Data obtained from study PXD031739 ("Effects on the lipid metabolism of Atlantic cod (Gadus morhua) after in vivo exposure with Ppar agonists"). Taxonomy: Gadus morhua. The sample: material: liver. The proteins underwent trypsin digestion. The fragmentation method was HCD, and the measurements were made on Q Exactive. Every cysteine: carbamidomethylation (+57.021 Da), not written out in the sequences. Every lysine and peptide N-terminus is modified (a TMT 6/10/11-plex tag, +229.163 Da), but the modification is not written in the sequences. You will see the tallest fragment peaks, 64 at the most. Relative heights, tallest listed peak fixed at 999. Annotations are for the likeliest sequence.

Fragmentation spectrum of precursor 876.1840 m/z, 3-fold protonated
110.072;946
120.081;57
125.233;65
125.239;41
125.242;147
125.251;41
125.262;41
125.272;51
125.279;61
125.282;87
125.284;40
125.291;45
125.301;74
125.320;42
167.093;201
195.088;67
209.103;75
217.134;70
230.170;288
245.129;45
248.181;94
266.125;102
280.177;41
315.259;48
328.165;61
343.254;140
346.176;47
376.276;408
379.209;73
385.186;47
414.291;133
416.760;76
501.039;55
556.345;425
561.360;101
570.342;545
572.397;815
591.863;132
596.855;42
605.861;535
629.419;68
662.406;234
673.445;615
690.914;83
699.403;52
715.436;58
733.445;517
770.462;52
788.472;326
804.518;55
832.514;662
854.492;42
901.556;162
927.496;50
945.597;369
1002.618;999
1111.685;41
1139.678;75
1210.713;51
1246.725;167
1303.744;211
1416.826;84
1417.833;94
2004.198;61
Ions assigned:
110.072 → immonium H
120.081 → immonium F
167.093 → int. GH-CO
195.088 → int. GH
209.103 → int. HA
217.134 → int. PF-CO
230.170 → tag ion
245.129 → int. PF
266.125 → int. GHA
315.259 → a1+
328.165 → int. PFT-H2O
343.254 → b1+
346.176 → int. PFT
376.276 → y1+
379.209 → int. LGHA
414.291 → b2+
561.360 → b3+
570.342 → b9++
572.397 → y3+
596.855 → b10-H2O++
605.861 → b10++
662.406 → b4+
673.445 → y4+
690.914 → b12++
715.436 → b5-H2O+
733.445 → b5+
770.462 → y5-H2O+
788.472 → y5+
804.518 → a6+
832.514 → b6+
854.492 → b15-H2O++
901.556 → y6+
945.597 → b7+
1002.618 → b8+
1111.685 → a9+
1139.678 → b9+
1210.713 → b10+
1246.725 → y9+
1303.744 → y10+
1416.826 → y11+
1417.833 → y11+ isotope
Top candidate: LAFTAVLGHALGPFTIDTPVK 99%
Modified residues: only the fixed ones; Formula: C119[13C]8H202N26[15N]2O31; Theoretical neutral mass: 2625.5300 Da; Explained intensity: 84%; Cleavages seen: 17 of 20; Protein match: C1q domain-containing protein (A0A8C4ZTP5); Residues: 73-93; Measured neutral mass: 2625.530 Da